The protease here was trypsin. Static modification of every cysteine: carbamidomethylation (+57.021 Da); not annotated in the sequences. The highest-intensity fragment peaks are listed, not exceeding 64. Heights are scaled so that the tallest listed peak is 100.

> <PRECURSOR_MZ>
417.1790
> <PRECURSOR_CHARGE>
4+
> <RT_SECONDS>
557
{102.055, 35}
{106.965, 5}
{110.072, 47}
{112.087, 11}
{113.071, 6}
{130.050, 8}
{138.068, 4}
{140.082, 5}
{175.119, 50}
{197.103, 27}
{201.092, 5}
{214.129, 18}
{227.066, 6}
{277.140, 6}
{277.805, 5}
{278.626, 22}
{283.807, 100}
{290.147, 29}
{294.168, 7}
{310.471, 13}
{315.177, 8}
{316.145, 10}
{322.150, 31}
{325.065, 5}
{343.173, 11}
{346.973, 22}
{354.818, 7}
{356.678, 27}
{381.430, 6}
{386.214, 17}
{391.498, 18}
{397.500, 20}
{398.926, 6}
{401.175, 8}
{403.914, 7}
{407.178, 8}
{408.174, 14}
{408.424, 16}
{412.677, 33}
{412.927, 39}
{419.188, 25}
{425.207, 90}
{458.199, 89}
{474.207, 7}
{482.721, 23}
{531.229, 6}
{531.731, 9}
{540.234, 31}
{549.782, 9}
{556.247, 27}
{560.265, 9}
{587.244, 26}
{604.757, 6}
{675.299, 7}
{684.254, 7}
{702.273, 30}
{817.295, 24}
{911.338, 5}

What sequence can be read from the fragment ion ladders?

Taking the precursor at m/z 417.1790 with its charge of 4+, we get a neutral mass of 1664.687 Da.

y ions read from the C-terminal end; the starting point is water plus a proton (19.018):
y1 175.119: +156.101 = R
y2 290.147: +115.028 = D
y3 419.188: +129.041 = E
y4 556.247: +137.059 = H
MH+ minus the last y ion: 1109.45 = a gap that this step does not resolve

From the N-terminus, the b series, with one proton (1.007) as its origin:
b2 214.129: +213.122 = tentatively G + R, or N + V, order unknown
b3 343.173: +129.044 = E
b4 458.199: +115.026 = D
b5 587.244: +129.045 = E
b6 702.273: +115.029 = D
b7 817.295: +115.022 = D

b 817.295 plus y 556.247 differs from the neutral mass plus two protons by 293.16 = tentatively H + R, order unknown

So far the sequence reads <213.122>EDEDD<293.16>HEDR, with masses in place of the unread parts.

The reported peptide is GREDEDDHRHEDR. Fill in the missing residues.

GR weighs 213.123, for the gap of 213.122.
HR weighs 293.160, for the gap of 293.16.
The peptide's calculated mass is 1664.689 Da.

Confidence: high
Explained peaks:
- 102.055: E immonium
- 110.072: H immonium
- 112.087: R-NH3 immonium
- 175.119: y1
- 197.103: b2-NH3
- 201.092: y3-H2O(2+)
- 214.129: b2
- 278.626: y4(2+)
- 283.807: y6(3+)
- 290.147: y2
- 294.168: int. HR
- 315.177: a3
- 322.150: y7(3+)
- 343.173: b3
- 356.678: y5(2+)
- 401.175: y3-H2O
- 412.677: parent-H2O(4+)
- 412.927: parent-NH3(4+)
- 419.188: y3
- 425.207: y6(2+)
- 458.199: b4
- 474.207: y7-NH3(2+)
- 482.721: y7(2+)
- 531.229: y8-H2O(2+)
- 540.234: y8(2+)
- 556.247: y4
- 560.265: int. HRHE
- 587.244: b5
- 604.757: y9(2+)
- 684.254: b6-H2O
- 702.273: b6
- 817.295: b7